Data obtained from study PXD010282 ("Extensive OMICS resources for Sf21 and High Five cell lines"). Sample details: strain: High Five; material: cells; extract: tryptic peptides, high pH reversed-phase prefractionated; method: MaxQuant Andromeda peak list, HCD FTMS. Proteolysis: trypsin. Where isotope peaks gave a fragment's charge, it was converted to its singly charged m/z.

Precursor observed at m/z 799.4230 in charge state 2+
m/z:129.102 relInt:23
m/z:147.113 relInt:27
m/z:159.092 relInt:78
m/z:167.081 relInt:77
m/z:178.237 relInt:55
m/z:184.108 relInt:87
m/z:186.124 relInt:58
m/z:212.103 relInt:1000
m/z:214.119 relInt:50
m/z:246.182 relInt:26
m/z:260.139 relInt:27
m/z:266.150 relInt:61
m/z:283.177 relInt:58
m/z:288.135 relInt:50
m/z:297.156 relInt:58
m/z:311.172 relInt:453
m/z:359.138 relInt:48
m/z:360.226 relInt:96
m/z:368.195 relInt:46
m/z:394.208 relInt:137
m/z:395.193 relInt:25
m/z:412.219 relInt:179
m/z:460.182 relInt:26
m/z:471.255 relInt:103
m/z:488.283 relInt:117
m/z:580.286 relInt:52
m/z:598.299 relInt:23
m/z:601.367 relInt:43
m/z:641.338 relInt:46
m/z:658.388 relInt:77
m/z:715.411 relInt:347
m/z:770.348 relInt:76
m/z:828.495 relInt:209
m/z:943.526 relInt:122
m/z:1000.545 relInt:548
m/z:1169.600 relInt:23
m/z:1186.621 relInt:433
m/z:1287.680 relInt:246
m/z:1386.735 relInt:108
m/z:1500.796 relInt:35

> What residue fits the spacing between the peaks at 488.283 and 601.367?
The gap is 113.084, which matches leucine or isoleucine (L/I), residue mass 113.084.

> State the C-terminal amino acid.
It is lysine (K).

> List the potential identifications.
- PNVTWGDIGGLQNVK (0.99)

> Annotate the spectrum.
129.102 y1-H2O+
147.113 y1+
159.092 imm W
184.108 a2+
186.124 int(NV-CO)
212.103 b2+
214.119 int(NV)
246.182 y2+
260.139 int(TW-CO)
283.177 a3+
288.135 int(TW)
311.172 b3+
359.138 int(WGD)
360.226 y3+
394.208 b4-H2O+
395.193 b4-NH3+
412.219 b4+
460.182 int(TWGD)
471.255 y4-NH3+
488.283 y4+
580.286 b5-H2O+
598.299 b5+
601.367 y5+
658.388 y6+
715.411 y7+
770.348 b7+
828.495 y8+
943.526 y9+
1000.545 y10+
1169.600 y11-NH3+
1186.621 y11+
1287.680 y12+
1386.735 y13+
1500.796 y14+